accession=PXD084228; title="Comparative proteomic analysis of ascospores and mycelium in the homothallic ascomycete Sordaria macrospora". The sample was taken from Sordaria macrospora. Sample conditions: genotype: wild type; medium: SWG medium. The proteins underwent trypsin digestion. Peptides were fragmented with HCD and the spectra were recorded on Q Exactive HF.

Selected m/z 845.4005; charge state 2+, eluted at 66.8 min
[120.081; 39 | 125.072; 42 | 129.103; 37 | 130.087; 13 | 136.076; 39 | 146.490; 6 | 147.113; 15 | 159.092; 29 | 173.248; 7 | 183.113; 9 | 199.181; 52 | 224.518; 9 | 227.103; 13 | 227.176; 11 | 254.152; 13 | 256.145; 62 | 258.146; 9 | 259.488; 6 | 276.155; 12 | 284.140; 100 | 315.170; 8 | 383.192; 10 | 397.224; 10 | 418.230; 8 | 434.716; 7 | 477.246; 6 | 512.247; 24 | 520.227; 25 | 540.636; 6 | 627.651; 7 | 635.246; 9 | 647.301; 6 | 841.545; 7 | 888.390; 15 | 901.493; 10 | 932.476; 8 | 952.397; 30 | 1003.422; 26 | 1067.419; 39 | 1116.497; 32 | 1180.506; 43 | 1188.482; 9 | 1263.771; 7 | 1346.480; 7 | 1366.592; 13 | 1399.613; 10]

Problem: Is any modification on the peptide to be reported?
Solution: Yes, it is modified: oxidation on M8.

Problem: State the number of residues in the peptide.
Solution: It contains 14 residues.

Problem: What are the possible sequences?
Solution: LLPWLDGM[Oxidation]LDEDEK (good, 90%)

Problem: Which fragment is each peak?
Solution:
* 129.103 = y1-H2O
* 130.087 = y1-NH3
* 147.113 = y1
* 159.092 = imm W
* 199.181 = a2
* 227.176 = b2
* 258.146 = y2-H2O
* 276.155 = y2
* 397.224 = int. LPW
* 520.227 = y4
* 635.246 = y5
* 952.397 = y8
* 1003.422 = y9-CH4SO
* 1067.419 = y9
* 1180.506 = y10
* 1366.592 = y11

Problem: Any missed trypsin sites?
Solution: Count: 0.

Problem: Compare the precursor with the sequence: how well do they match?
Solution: Theoretical m/z 845.4056; mass error -6.1 ppm.